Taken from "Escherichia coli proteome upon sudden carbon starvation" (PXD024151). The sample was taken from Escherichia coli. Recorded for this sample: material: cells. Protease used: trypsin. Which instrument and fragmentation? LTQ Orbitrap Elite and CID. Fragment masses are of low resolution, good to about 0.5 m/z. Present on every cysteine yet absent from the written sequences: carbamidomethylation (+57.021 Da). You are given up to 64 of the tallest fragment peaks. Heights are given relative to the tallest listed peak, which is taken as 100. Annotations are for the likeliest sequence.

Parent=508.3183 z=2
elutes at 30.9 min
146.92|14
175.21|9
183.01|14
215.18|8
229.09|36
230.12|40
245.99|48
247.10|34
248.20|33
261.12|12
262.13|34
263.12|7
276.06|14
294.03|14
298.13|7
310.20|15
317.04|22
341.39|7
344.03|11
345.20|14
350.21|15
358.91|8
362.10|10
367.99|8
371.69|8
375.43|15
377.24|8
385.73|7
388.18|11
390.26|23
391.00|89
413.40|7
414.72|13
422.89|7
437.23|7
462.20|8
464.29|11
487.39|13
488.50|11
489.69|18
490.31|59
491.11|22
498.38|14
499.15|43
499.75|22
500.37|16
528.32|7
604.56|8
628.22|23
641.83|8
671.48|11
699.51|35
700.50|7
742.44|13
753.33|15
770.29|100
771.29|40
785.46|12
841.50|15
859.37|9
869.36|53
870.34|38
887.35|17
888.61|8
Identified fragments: y1 146.92 | a2 230.12 | y2 245.99 | b3-NH3 298.13 | y3 317.04 | b7²⁺ 350.21 | b8²⁺ 385.73 | y4 388.18 | p-H2O²⁺ 499.15 | b6 628.22 | b8-NH3 753.33 | b8 770.29 | b8 iso1 771.29 | y9 859.37 | b9 869.36 | b9 iso1 870.34
ID: RTGTVLAAVK, probability 98%
Modified residues: none | Chemical formula: C44H82N14O13 | Precursor mass error: +3.4 ppm | Protein: tRNA-modifying protein YgfZ (ygfZ, Q8XD41) | Residues: 275-284 | Species: Escherichia coli | Precursor neutral mass: 1014.622 Da | Order not shown by the fragments: T2-L6